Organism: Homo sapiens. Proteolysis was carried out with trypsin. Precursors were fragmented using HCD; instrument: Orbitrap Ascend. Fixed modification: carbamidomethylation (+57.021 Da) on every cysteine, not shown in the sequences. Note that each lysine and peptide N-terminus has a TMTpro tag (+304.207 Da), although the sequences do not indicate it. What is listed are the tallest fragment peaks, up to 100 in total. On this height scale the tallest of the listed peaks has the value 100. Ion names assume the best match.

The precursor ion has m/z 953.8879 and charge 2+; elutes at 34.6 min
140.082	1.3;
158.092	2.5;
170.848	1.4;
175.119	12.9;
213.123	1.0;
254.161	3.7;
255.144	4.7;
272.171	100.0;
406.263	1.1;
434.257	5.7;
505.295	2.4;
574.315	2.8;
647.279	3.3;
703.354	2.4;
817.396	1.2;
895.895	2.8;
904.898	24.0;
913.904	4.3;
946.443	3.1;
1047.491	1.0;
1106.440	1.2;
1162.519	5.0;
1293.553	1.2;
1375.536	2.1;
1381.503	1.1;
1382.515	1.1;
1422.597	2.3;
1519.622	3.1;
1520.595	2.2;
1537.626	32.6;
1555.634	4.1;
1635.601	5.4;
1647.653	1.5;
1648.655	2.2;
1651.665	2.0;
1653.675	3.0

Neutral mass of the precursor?
Subtract 1.00728 from the m/z and multiply the result by 2: 1905.761 Da.

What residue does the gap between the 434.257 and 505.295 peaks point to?
Here the gap is 71.038, a match for alanine (A) with its residue mass of 71.037.

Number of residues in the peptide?
13 residues.

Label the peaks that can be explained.
y1 +R	175.119
y2 +P	272.171
y5 +MED	647.279
y9	1106.440
b1 +E	434.257
b2 +A	505.295
b11	1635.601
y1-NH3	158.092
y2-H2O	254.161
y2-NH3	255.144
y12-H3PO4	1375.536
b3-H3PO4	574.315
b4-H3PO4	703.354
b5-H3PO4	817.396
b6-H3PO4	946.443
b7-H3PO4	1047.491
b8-H3PO4	1162.519
b9-H3PO4	1293.553
b10-H3PO4	1422.597
b11-H3PO4	1537.626
a1	406.263
prec-H3PO4^2	904.898

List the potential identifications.
- EAS[+79.9663]ENETDMEDPR: 99%

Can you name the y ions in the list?
y1, y2, y5 and y9.

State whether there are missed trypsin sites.
No, none.

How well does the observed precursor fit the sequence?
A theoretical m/z of 953.8885 puts the error at -0.6 ppm.